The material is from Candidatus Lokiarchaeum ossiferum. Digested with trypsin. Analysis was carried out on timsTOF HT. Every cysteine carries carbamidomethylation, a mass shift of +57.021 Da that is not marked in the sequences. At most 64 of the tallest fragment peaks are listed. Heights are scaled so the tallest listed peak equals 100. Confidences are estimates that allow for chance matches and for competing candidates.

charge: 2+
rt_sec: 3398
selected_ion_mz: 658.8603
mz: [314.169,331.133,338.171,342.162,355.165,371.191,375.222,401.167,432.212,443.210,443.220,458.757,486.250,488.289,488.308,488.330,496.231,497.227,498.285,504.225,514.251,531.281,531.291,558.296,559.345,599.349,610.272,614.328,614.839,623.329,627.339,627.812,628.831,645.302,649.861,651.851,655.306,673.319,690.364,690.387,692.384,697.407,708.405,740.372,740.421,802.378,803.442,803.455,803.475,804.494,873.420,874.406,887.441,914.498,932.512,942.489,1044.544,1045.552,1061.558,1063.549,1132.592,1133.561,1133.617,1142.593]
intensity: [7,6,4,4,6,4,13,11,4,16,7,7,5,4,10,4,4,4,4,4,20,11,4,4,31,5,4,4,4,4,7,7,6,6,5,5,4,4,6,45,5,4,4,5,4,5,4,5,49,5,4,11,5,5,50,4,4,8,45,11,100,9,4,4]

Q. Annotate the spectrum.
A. y(3) at 375.222, y(4) at 488.308, y(5) at 559.345, y(6) at 690.387, y(7) at 803.475, y(8) at 932.512, y(9) at 1061.558, y(9)^2 at 531.281, y(10) at 1132.592, b(5) at 514.251, b(6) at 627.339, b(9) at 942.489, y(8)-H2O at 914.498, b(7)-H2O at 740.372, p-H2O^2 at 649.861, int(LAE) at 314.169

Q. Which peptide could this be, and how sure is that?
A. ALAEELMALDIK
Confidence: confident
Competing matches: nothing close

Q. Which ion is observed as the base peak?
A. Peak m/z 1132.592 -> y(10): the last 10 residues (AEELMALDIK), charge 1+.

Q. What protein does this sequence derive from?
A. Serine hydroxymethyltransferase (glyA, A0ABY6HW69), residues 308 to 319.